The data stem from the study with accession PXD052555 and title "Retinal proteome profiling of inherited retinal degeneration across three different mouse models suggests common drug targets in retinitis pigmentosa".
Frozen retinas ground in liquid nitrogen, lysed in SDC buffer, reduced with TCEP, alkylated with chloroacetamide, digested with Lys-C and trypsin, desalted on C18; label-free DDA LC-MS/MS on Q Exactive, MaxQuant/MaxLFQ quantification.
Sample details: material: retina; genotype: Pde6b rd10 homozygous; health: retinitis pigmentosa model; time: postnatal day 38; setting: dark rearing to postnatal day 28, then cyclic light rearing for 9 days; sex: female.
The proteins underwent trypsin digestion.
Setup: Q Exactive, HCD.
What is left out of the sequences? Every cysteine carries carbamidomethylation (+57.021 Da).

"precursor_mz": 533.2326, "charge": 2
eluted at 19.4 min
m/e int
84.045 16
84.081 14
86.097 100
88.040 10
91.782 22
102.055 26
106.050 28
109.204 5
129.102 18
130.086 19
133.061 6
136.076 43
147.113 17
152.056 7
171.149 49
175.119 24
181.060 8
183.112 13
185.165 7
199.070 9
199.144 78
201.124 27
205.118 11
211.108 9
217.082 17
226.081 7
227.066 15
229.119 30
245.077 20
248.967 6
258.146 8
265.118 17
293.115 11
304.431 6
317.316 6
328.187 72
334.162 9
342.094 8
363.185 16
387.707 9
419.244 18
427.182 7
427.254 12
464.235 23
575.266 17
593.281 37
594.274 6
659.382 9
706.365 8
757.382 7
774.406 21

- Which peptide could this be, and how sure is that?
  EDDLETSEK
Assignment confidence: 0.99
Alternative assignments: none close

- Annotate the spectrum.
  immonium E-H2O 84.05 | immonium K-NH3 84.08 | immonium L/I 86.10 | immonium D 88.04 | a1 102.06 | y1-H2O 129.10 | y1-NH3 130.09 | y1 147.11 | a2 217.08 | b2-H2O 227.07 | b2 245.08 | y2-H2O 258.15 | b3-H2O 342.09 | y3 363.19 | y4 464.24 | y5-H2O 575.27 | y5 593.28 | y6 706.37